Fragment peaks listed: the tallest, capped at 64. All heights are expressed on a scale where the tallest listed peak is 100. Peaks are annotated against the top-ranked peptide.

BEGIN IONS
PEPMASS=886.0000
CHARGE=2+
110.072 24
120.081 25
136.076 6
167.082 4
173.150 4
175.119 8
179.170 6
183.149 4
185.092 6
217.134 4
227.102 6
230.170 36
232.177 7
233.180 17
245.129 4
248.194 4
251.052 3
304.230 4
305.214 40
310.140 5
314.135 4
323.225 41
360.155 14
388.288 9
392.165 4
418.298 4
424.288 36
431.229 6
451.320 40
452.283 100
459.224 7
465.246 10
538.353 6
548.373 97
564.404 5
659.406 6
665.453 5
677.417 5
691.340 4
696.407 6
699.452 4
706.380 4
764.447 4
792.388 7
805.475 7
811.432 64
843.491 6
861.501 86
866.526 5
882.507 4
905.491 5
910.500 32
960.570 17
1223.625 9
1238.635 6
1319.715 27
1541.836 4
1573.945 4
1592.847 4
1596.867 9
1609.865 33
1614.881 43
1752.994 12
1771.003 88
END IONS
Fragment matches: 451.320 [y1], 548.373 [y2], 677.417 [y3], 764.447 [y4], 861.501 [y5], 960.570 [y6], 1319.715 [y9], 452.283 [b1], 696.407 [b3], 811.432 [b4], 910.500 [b5], 1223.625 [b8], 659.406 [y3-18], 843.491 [y5-18], 424.288 [a1], 882.507 [a5], 1771.003 [prec], 167.082 [int(PS-18)], 185.092 [int(PS)], 217.134 [int(PF-28)], 227.102 [int(EP)], 245.129 [int(PF)], 314.135 [int(PSE)], 360.155 [int(PFD)], 459.224 [int(PFDV)], 120.081 [imm F], 305.214 [tag ion]
Putative peptide: (tmtpro)-FPFDVPSEPK(tmtpro)
Probability correct: 99%
Modifications: a TMTpro tag on the N-terminus and a TMTpro tag on K10 | Elemental formula: C72[13C]14H129N13[15N]4O22 | Theoretical neutral mass: 1769.9849 Da | Error: +0.3 ppm | Intensity explained: 67% | Cleavages seen: 8 of 9 | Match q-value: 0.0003 | Protein: Titin (TTN, A0A9F5I8Y1) | Location: 18380-18389 | Observed mass: 1769.985 Da | Residues whose order the peaks leave open: P2-F3

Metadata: The sample originates from Python bivittatus. Recorded for this sample: material: heart ventricle tissue; mixed: pooled feeding timepoints (TMT multiplex). The proteins underwent trypsin digestion. Instrument: Q Exactive HF-X. Multiply charged fragments may be listed at their singly charged m/z, since the data were charge-deconvoluted.